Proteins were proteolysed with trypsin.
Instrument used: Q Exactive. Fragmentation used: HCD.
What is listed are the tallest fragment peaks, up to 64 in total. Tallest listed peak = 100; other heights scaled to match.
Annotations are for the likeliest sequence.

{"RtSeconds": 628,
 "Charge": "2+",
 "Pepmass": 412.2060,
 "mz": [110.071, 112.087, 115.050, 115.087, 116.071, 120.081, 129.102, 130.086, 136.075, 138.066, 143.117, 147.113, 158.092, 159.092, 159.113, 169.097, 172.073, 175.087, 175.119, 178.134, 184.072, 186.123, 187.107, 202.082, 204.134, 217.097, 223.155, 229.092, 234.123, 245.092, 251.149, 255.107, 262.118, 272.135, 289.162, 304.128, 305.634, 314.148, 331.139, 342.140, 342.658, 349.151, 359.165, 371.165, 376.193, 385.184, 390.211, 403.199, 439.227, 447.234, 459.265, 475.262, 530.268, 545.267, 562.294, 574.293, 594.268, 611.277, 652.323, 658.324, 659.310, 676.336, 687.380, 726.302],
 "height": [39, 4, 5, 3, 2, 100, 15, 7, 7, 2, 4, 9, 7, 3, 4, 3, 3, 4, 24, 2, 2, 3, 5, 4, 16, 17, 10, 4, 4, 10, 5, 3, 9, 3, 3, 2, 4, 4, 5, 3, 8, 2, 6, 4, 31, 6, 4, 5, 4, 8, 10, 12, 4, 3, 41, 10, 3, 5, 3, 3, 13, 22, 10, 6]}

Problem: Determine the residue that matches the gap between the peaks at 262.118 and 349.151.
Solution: The observed gap, 87.033, agrees with the residue mass of serine (S), 87.032.

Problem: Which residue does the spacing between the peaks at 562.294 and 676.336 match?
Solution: A residue mass of 114.043, that of asparagine (N), matches the observed gap of 114.042.

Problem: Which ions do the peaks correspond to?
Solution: [(175.12, "y1"), (289.16, "y2"), (376.19, "y3"), (475.26, "y4"), (562.29, "y5"), (676.34, "y6"), (262.12, "b2"), (349.15, "b3"), (158.09, "y1-NH3"), (272.14, "y2-NH3"), (359.17, "y3-NH3"), (545.27, "y5-NH3"), (658.32, "y6-H2O"), (659.31, "y6-NH3"), (245.09, "b2-NH3"), (331.14, "b3-H2O"), (234.12, "a2"), (403.20, "precursor-H2O²⁺"), (159.11, "int(SV-CO)"), (169.10, "int(SV-H2O)"), (184.07, "int(NS-H2O)"), (187.11, "int(SV)"), (202.08, "int(NS)"), (112.09, "imm(R-NH3)"), (120.08, "imm(F)")]

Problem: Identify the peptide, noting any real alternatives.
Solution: FNSVSNR
ID confidence: 99%
Not ruled out: none close

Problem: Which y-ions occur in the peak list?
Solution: y1, y2, y3, y4, y5 and y6.

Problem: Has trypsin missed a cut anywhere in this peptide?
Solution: None were missed.

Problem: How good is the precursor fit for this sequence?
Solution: The deviation from the calculated m/z of 412.2065 is -1.2 ppm.